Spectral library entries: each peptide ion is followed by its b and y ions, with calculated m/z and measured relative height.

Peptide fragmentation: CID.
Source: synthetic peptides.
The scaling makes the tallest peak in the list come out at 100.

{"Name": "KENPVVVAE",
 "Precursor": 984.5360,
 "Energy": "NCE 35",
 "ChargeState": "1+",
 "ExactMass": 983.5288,
 "peaks": [[372.188, 5, "b3"], [568.309, 10, "b5"], [613.356, 11, "y6"], [667.377, 47, "b6"], [727.398, 3, "y7"], [766.446, 100, "b7"], [837.483, 61, "b8"], [856.441, 1, "y8"]]}

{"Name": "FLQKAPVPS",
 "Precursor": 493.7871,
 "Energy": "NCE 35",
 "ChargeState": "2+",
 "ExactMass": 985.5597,
 "peaks": [[203.103, 63, "y2"], [261.160, 20, "b2"], [363.711, 14, "y7(2+)"], [389.218, 15, "b3"], [392.739, 2, "b7(2+)"], [399.224, 5, "y4"], [420.253, 23, "y8(2+)"], [441.266, 18, "b8(2+)"], [470.261, 6, "y5"], [517.313, 2, "b4"], [588.350, 6, "b5"], [598.356, 16, "y6"], [726.414, 37, "y7"], [784.472, 100, "b7"], [839.499, 1, "y8"]]}

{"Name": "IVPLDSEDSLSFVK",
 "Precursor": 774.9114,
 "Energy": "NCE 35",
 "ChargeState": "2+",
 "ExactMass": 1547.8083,
 "peaks": [[668.835, 100, "y12(2+)"], [1011.499, 1, "y9"], [1126.526, 2, "y10"], [1336.663, 6, "y12"]]}

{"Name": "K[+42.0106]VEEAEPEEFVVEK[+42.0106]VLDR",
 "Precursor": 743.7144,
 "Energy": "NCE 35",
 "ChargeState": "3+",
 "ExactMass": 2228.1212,
 "peaks": [[270.181, 1, "b2"], [290.146, 32, "y2"], [300.155, 2, "b5(2+)"], [336.706, 2, "y5(2+)"], [399.224, 5, "b3"], [401.227, 3, "y6(2+)"], [403.230, 10, "y3"], [413.203, 2, "b7(2+)"], [450.761, 2, "y7(2+)"], [500.295, 3, "y8(2+)"], [502.298, 10, "y4"], [528.266, 4, "b4"], [542.246, 9, "b9(2+)"], [573.830, 5, "y9(2+)"], [599.304, 7, "b5"], [615.780, 10, "b10(2+)"], [638.351, 2, "y10(2+)"], [665.314, 14, "b11(2+)"], [672.404, 10, "y5"], [702.872, 5, "y11(2+)"], [714.848, 14, "b12(2+)"], [728.346, 24, "b6"], [779.370, 2, "b13(2+)"], [801.446, 9, "y6"], [815.920, 1, "y13(2+)"], [825.399, 2, "b7"], [851.438, 2, "y14(2+)"], [864.422, 29, "b14(2+)"], [900.515, 13, "y7"], [913.957, 86, "b15(2+)"], [915.960, 4, "y15(2+)"], [954.441, 2, "b8"], [970.499, 100, "b16(2+)"], [980.481, 3, "y16(2+)"], [999.583, 6, "y8"], [1028.012, 10, "b17(2+)"], [1030.015, 2, "y17(2+)"], [1083.484, 9, "b9"], [1146.652, 11, "y9"], [1230.552, 4, "b10"], [1329.621, 6, "b11"], [1428.689, 3, "b12"], [1557.732, 1, "b13"]]}